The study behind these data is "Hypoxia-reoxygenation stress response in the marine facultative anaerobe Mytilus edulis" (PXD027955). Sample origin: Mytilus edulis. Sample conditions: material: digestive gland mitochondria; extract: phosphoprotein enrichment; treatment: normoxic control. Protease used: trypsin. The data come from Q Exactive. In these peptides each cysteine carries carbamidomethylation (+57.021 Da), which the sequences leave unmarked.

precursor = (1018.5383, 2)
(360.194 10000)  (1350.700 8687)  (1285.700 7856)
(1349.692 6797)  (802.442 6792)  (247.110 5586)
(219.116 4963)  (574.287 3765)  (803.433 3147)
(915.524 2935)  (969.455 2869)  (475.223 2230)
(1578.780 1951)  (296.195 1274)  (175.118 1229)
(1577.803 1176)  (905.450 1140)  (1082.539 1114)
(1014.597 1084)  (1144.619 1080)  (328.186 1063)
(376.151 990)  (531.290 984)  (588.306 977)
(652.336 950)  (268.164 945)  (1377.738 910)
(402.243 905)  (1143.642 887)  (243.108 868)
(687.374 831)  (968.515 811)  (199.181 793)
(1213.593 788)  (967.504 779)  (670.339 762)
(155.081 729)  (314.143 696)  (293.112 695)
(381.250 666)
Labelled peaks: 652.336 is y6, 969.455 is y9, 1082.539 is y10, 1349.692 is y13, 1577.803 is y15, 247.110 is b2, 360.194 is b3, 574.287 is b5, 687.374 is b6, 905.450 is y9-CH4SO, 1285.700 is y13-CH4SO, 296.195 is b3-CH4SO, 219.116 is a2, 155.081 is int PG, 268.164 is int LPG, 328.186 is int LVD, 381.250 is int LPGI, 1350.700 is y13 isotope
Candidates:
1. M[+15.9949]VLVDLPGIISTETSVM[+15.9949]AK: 90%
Monoisotopic mass: 2035.0581 Da
Bond coverage: 8 of 18
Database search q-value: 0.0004
Protein: Dynamin-like GTPase OPA1, mitochondrial (MEDL_40727, A0A8S3TBF0)
Protein positions: 146-164
Observed mass: 2035.062 Da